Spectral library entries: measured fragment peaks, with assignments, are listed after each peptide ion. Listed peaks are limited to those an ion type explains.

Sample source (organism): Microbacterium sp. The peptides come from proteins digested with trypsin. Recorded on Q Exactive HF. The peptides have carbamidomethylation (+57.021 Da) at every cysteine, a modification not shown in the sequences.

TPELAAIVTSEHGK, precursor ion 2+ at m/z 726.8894
102.055,"238" (immonium E); 110.071,"266" (immonium H); 129.103,"72" (y(1)-H2O); 171.112,"363" (a(2)); 199.108,"797" (b(2));
204.134,"104" (y(2)); 227.103,"513" (int. PE); 310.138,"128" (b(3)-H2O); 328.150,"810" (b(3)); 340.186,"357" (int. PEL);
411.225,"197" (int. PELA); 413.238,"133" (a(4)); 423.224,"85" (b(4)-H2O); 441.234,"348" (b(4)); 512.271,"295" (b(5));
557.265,"115" (y(5)); 565.299,"112" (b(6)-H2O); 583.307,"290" (b(6)); 658.319,"413" (y(6)); 739.371,"86" (y(7)-H2O);
757.383,"632" (y(7)); 870.469,"617" (y(8)); 941.507,"869" (y(9)); 1012.539,"999" (y(10)); 1125.624,"426" (y(11))
Confidence: 99%